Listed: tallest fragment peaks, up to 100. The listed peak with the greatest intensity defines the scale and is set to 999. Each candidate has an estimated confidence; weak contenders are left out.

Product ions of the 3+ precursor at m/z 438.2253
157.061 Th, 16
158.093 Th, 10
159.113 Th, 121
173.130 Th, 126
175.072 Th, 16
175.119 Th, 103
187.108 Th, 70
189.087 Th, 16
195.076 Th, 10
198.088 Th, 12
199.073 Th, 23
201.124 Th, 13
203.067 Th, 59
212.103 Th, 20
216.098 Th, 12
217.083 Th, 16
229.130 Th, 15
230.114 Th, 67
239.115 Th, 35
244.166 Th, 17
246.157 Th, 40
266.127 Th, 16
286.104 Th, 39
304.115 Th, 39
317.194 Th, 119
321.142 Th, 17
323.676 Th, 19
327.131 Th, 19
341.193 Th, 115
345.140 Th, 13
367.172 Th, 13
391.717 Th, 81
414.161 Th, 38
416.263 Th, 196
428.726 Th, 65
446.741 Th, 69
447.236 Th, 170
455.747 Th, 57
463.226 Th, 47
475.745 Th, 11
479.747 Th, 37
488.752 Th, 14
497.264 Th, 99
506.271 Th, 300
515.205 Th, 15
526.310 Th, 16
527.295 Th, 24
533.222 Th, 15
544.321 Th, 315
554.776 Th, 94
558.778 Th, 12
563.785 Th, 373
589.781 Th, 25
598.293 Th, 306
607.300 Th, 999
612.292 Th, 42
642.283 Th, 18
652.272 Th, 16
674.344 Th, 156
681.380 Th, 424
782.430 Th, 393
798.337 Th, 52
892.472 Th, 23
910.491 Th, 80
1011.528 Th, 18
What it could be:
  VSDTQTHQVAAR [high]
Mods: none
Calculated monoisotopic mass: 1311.6531 Da
Mass error: +0.7 ppm
Backbone bonds with an ion: 11 of 11
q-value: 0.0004
Observed mass: 1311.654 Da
Residues the ladder does not order: none
Peak labels: 607.300 = y11++; 681.380 = y6; 782.430 = y7; 563.785 = y10++; 544.321 = y5; 598.293 = y11-H2O++; 506.271 = y9++; 416.263 = y4; 447.236 = y8-NH3++; 159.113 = a2; 317.194 = y3; 341.193 = y6++; 175.119 = y1; 497.264 = y9-H2O++; 554.776 = y10-H2O++; 391.717 = y7++; 910.491 = y8; 187.108 = b2; 446.741 = y8-H2O++; 230.114 = internal TQ; 203.067 = internal SD; 455.747 = y8++; 246.157 = y2; 286.104 = internal SDT-H2O; 304.115 = internal SDT; 239.115 = internal TH; 527.295 = y5-NH3; 892.472 = y8-H2O; 199.073 = internal DT-H2O; 212.103 = internal TQ-H2O; 327.131 = internal DTQ-H2O; 1011.528 = y9; 175.072 = internal SD-CO; 189.087 = internal DT-CO; 217.083 = internal DT; 266.127 = internal HQ; 229.130 = y2-NH3; 345.140 = internal DTQ; 367.172 = internal QTH; 158.093 = y1-NH3

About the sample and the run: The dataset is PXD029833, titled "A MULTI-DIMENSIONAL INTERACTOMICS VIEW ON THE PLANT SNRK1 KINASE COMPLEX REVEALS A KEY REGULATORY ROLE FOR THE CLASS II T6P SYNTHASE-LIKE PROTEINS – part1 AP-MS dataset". This sample is of Arabidopsis thaliana origin. Protease: trypsin.